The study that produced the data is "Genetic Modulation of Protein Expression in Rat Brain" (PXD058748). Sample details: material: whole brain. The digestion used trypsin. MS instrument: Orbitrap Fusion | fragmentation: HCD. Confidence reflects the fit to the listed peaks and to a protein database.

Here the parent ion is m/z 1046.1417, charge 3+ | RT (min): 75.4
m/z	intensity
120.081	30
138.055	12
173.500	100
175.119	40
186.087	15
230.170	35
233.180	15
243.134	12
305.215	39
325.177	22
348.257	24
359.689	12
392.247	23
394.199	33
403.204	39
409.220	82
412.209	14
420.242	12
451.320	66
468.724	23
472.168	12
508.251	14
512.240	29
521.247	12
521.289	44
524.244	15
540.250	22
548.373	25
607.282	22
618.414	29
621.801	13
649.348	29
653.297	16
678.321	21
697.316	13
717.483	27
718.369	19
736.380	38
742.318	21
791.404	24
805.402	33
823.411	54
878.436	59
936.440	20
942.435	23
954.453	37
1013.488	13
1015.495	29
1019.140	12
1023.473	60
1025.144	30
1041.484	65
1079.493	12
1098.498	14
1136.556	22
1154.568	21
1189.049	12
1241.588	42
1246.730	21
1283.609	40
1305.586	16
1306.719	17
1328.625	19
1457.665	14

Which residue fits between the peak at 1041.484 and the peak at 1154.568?
For a gap of 113.084, the match is leucine or isoleucine (L/I), with residue mass 113.084.

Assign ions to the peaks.
120.081 (immonium F); 175.119 (y1); 186.087 (internal GQ); 243.134 (internal IE); 305.215 (cleaved tag); 392.247 (b1); 409.220 (y3); 508.251 (y9-CH4SO^2); 521.289 (b2); 524.244 (y4); 540.250 (y9^2); 607.282 (y5-CH4SO); 649.348 (b3); 653.297 (y11^2); 678.321 (y6-CH4SO); 718.369 (b4-H2O); 736.380 (b4); 742.318 (y6); 791.404 (y7-CH4SO); 805.402 (b5-H2O); 823.411 (b5); 878.436 (y8-CH4SO); 936.440 (b6-H2O); 942.435 (y8); 954.453 (b6); 1013.488 (a7); 1015.495 (y9-CH4SO); 1023.473 (b7-H2O); 1041.484 (b7); 1079.493 (y9); 1136.556 (b8-H2O); 1154.568 (b8); 1189.049 (b19-H2O^2); 1241.588 (y11-CH4SO); 1283.609 (b9); 1305.586 (y11); 1328.625 (y12-CH4SO); 1457.665 (y13-CH4SO)

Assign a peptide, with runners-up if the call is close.
[+304.2071]-SEQSSMSIEFGQESPEHSLAM[+15.9949]DFSR
Confidence: firm

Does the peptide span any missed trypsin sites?
Count: 0.